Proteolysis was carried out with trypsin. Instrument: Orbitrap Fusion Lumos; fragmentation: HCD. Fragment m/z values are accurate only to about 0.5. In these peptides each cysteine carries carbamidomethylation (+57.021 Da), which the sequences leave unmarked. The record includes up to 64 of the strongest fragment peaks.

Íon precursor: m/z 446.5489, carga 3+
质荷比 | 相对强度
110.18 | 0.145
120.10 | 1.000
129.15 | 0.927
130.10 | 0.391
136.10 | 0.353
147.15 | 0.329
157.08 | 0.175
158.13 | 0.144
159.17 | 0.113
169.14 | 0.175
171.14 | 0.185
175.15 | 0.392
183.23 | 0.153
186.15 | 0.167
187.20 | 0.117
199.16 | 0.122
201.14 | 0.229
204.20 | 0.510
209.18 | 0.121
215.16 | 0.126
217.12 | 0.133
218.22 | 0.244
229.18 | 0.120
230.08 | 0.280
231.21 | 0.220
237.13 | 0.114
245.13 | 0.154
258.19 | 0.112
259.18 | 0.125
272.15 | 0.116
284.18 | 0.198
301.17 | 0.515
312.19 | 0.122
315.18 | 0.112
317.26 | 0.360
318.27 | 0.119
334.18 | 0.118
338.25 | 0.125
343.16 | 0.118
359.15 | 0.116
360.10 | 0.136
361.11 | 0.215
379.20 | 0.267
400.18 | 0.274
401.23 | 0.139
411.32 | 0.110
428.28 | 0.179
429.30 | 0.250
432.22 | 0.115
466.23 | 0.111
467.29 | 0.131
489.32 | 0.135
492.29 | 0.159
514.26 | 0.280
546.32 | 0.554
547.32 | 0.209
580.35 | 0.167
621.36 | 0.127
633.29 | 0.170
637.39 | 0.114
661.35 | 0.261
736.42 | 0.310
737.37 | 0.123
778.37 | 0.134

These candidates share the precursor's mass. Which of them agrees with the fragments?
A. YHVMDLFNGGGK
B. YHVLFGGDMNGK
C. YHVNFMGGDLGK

Option C. How many b and y ions match? 7 for A, 8 for B and 13 for C.

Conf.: 99%
Assignments: 147.15 = y1, 204.20 = y2, 317.26 = y3, 432.22 = y4, 489.32 = y5, 546.32 = y6, 301.17 = b2, 400.18 = b3, 514.26 = b4, 661.35 = b5, 129.15 = y1-H2O, 186.15 = y2-H2O, 110.18 = imm H, 120.10 = imm F, 136.10 = imm Y, 547.32 = y6 13C